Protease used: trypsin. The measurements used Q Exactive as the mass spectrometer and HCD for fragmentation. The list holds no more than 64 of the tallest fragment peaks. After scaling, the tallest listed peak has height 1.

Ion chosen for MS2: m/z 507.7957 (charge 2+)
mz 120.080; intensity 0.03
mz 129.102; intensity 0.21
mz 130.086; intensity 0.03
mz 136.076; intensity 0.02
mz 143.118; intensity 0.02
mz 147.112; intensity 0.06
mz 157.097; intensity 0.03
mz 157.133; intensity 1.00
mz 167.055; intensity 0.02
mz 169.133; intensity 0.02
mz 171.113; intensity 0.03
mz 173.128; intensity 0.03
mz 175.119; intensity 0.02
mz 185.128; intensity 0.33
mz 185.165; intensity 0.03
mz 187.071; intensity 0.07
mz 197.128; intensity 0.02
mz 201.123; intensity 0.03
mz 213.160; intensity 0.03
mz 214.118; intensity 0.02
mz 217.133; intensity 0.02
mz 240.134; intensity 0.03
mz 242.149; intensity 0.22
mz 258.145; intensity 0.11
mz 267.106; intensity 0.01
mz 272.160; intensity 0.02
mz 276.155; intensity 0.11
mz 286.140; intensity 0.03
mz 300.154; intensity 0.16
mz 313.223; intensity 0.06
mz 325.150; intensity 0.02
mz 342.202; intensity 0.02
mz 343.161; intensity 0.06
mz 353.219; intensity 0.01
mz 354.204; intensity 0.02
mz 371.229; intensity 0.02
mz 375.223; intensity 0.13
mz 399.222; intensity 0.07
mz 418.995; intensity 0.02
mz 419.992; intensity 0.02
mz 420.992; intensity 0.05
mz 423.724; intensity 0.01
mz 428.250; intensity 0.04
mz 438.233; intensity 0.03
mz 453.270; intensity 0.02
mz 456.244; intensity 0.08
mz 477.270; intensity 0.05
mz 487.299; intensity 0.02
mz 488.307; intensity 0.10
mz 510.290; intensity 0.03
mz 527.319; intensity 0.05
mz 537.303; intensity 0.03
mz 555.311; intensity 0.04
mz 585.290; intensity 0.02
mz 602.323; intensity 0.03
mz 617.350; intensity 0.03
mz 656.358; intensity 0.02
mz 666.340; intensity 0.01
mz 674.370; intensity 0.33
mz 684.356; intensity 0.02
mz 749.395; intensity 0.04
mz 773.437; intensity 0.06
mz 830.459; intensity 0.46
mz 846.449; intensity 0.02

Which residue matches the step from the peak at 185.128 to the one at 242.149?
The match is glycine (G): gap 57.021, residue mass 57.021.

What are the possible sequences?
{"ALGVGELVEK": 0.99}

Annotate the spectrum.
157.133 -> a2 | 830.459 -> y8 | 674.370 -> y6 | 185.128 -> b2 | 242.149 -> b3 | 129.102 -> y1-H2O | 300.154 -> int(GEL) | 375.223 -> y3 | 258.145 -> y2-H2O | 276.155 -> y2 | 488.307 -> y4 | 399.222 -> int(VGEL) | 187.071 -> int(GE) | 773.437 -> y7 | 147.112 -> y1 | 343.161 -> int(GVGE) | 130.086 -> y1-NH3 | 157.097 -> int(GV) | 171.113 -> int(LG) | 617.350 -> y5 | 213.160 -> int(LV) | 286.140 -> int(VGE) | 185.165 -> int(LV-CO) | 656.358 -> y6-H2O | 143.118 -> int(LG-CO) | 342.202 -> int(ELV) | 214.118 -> int(GVG)